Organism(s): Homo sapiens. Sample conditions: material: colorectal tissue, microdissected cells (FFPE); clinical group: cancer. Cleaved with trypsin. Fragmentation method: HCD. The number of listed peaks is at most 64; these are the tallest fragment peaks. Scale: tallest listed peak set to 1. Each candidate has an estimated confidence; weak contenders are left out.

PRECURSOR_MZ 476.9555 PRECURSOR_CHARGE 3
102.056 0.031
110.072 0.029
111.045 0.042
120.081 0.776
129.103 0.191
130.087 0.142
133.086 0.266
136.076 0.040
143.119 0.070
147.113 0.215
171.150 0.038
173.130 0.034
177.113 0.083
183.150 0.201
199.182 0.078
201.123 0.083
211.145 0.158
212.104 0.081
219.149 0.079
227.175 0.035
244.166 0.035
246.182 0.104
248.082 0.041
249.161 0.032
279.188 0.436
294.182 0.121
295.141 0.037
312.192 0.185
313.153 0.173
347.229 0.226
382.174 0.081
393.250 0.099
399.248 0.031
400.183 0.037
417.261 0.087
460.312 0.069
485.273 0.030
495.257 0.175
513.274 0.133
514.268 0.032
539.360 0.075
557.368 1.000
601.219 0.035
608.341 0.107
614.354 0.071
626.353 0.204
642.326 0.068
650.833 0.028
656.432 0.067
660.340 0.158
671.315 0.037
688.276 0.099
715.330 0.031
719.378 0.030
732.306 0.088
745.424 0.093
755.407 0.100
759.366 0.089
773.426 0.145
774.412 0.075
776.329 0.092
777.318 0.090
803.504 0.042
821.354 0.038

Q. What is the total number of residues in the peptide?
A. It has 13 residues.

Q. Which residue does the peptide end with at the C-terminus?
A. Lysine, K.

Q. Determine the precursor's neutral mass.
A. 1427.845 Da, which is the difference m/z − 1.00728 multiplied by 3.

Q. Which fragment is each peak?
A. 147.113 y1 +K, 246.182 y2 +V, 347.229 y3 +T, 460.312 y4 +L, 557.368 y5 +P, 279.188 y5 2+, 656.432 y6 +V, 803.504 y7 +F, 211.145 b2 +IP, 626.353 b6, 773.426 b7 +F, 129.103 y1-H2O, 130.087 y1-NH3, 539.360 y5-H2O, 393.250 y7-H2O 2+, 495.257 b5-H2O, 608.341 b6-H2O, 755.407 b7-H2O, 183.150 a2, 745.424 a7, 173.130 int(SL-CO), 201.123 int(SL), 212.104 int(PN), 294.182 int(PLT-H2O), 295.141 int(PNT-H2O), 312.192 int(PLT), 313.153 int(PNT), 400.183 int(PNTS), 660.340 int(PNTSLF), 120.081 immonium F

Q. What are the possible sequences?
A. IPNTSLFVPLTVK - 98%

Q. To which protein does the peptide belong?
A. ATP-dependent RNA helicase SUPV3L1, mitochondrial (SUPV3L1, Q8IYB8), residues 58 to 70.

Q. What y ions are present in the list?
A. y1, y2, y3, y4, y5, y6 and y7.

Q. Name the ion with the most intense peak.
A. The peak at m/z 557.368 is the ion y5, which here means the last 5 residues (PLTVK), charge 1+.